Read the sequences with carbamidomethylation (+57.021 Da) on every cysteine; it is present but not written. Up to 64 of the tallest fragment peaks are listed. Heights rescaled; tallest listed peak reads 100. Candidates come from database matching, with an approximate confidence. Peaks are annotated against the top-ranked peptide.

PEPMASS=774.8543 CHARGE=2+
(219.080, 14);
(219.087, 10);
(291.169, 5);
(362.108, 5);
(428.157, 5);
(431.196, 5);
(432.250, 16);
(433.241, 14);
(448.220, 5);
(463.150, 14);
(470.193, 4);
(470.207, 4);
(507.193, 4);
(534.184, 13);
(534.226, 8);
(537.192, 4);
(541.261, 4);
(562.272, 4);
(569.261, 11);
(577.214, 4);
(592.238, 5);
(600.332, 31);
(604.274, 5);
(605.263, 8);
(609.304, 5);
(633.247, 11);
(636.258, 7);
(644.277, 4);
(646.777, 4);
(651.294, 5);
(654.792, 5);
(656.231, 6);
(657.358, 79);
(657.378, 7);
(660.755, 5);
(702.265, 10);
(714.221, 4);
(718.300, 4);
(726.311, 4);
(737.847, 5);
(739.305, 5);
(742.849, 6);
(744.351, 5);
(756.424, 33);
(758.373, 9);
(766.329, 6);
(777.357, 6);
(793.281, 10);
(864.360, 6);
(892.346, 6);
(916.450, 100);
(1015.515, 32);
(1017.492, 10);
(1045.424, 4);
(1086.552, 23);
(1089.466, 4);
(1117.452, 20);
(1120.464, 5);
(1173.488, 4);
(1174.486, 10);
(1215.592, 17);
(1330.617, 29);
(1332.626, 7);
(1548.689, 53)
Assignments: y9 916.450, y7 657.358, precursor 1548.689, y8 756.424, y10 1015.515, y6 600.332, y13 1330.617, y11 1086.552, b11 1117.452, y12 1215.592, y4 432.250, b4 463.150, b2 219.080, b5 534.184, b6 633.247, b7 793.281, b8 892.346, precursor-NH3++ 766.329, precursor-CH4SO++ 742.849, a11 1089.466
Likeliest peptide: M(ox)ADEAVCVGPAPTSK
Assignment confidence: very strong
Other candidates: n/a
Modified residues: oxidation on M1
Calculated mass: 1547.6960 Da
Precursor error: -1.2 ppm
Bonds covered: 9 of 14
Protein match: Propionyl-CoA carboxylase alpha chain, mitochondrial (Pcca, Q91ZA3)
Residues: 101-115
Organism: Mus musculus
Order not shown by the fragments: M1-A2, P10-A11, P12-K15

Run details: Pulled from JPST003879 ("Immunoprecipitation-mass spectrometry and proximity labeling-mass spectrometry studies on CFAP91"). Taxonomy: Mus musculus. Protease for the digest: trypsin.